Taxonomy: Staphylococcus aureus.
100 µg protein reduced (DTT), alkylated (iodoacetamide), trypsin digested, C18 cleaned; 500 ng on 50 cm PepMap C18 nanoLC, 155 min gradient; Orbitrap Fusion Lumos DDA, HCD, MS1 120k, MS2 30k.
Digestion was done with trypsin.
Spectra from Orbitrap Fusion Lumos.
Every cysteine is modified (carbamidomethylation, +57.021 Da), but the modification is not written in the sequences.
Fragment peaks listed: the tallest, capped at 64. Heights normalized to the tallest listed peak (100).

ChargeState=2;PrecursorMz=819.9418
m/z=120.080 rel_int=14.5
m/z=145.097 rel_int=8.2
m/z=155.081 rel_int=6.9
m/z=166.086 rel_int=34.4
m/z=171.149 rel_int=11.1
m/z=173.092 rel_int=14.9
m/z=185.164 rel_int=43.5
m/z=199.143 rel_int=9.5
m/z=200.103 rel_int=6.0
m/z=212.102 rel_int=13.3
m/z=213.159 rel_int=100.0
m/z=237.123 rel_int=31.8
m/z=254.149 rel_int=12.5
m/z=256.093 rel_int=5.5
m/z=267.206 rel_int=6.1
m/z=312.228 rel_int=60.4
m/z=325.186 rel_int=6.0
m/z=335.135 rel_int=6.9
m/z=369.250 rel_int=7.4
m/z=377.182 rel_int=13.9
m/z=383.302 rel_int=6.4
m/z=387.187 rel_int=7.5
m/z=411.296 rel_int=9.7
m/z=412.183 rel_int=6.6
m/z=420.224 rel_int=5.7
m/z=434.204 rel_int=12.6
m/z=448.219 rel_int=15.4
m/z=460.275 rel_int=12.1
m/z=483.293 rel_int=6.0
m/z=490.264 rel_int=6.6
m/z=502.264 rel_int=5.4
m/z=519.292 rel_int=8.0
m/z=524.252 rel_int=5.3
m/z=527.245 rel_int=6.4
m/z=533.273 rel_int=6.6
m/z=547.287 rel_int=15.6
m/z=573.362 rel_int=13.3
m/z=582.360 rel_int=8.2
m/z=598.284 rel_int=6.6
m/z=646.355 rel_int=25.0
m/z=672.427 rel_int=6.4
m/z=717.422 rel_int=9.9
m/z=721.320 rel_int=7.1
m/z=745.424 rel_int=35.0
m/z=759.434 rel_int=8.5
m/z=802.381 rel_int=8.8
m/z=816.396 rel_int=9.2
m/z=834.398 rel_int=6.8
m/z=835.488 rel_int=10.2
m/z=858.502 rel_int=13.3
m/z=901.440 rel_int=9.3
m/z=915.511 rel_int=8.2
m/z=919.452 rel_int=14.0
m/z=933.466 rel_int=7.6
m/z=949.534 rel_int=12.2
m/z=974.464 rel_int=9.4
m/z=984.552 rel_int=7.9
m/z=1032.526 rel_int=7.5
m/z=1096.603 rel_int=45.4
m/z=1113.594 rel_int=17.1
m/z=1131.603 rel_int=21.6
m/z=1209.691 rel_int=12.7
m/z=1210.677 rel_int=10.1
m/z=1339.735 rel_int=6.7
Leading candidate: GAATELFNYVIDVVK - near certain
Chemical formula: C76H119N17O23
Calculated mass: 1637.8665 Da
Share of listed intensity explained: 15%
Cleavages seen: 8 of 14
Observed mass: 1637.869 Da
Annotated peaks:
- y4, 460.275
- y5, 573.362
- y6, 672.427
- y7, 835.488
- y8, 949.534
- y9, 1096.603
- y10, 1209.691
- b3, 200.103
- b5-H2O, 412.183
- immonium F, 120.080